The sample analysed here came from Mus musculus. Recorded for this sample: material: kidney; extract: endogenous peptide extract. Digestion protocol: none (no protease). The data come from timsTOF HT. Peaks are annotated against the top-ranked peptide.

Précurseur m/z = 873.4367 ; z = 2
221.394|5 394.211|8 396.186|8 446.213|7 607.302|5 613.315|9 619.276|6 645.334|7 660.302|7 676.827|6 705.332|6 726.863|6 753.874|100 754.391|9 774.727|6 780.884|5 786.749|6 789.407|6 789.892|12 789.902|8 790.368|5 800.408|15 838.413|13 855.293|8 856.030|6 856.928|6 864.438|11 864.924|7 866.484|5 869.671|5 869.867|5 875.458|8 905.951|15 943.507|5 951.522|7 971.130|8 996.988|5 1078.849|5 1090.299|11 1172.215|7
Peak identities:
y13 2+ 676.83
y14 2+ 705.33
y15 2+ 753.87
b5 394.21
b15 2+ 645.33
b16 2+ 726.86
b17 2+ 800.41
y16-NH3 2+ 780.88
precursor-H2O 2+ 864.44
precursor-NH3 2+ 864.92
int. PGPGS 396.19
Call: APAPGPGSGSTGPRVYFQ (0.90)
PTMs: none
Formula: C78H116N22O24
Cleavages seen: 6 of 17
From protein: Protein phosphatase 1 regulatory subunit 14B (Ppp1r14b, Q62084)
Residues the ladder does not order: A1-A3, P6-V15